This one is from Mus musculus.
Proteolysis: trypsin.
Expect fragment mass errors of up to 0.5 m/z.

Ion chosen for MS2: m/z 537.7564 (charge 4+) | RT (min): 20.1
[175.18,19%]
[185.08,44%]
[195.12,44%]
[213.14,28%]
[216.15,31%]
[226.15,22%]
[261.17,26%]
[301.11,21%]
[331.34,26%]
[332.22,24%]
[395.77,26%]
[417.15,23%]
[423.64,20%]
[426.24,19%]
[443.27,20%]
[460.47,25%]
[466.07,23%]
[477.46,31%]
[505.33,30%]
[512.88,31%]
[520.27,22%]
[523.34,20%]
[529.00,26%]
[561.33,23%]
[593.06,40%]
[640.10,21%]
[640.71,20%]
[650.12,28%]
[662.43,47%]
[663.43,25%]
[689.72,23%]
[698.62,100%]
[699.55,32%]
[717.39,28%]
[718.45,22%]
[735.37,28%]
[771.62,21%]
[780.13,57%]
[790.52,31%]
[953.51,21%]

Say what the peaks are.
261.17  y2
332.22  y3
460.47  y4
561.33  y5
662.43  y6
790.52  y7
953.51  y8
477.46  y8^2
512.88  y9^2
593.06  y10^2
650.12  y11^2
698.62  y12^2
466.07  y12^3
780.13  y13^2
640.10  y17^3
443.27  y4-NH3
213.14  b2-H2O
395.77  y7^2 or y10^3
663.43  y6 M+1

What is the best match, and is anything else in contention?
ETGSSKYPNC(cam)AYKTTQANK
P(correct): 99%

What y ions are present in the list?
y2, y3, y4, y5, y6, y7, y8, y9, y10, y11, y12, y13 and y17.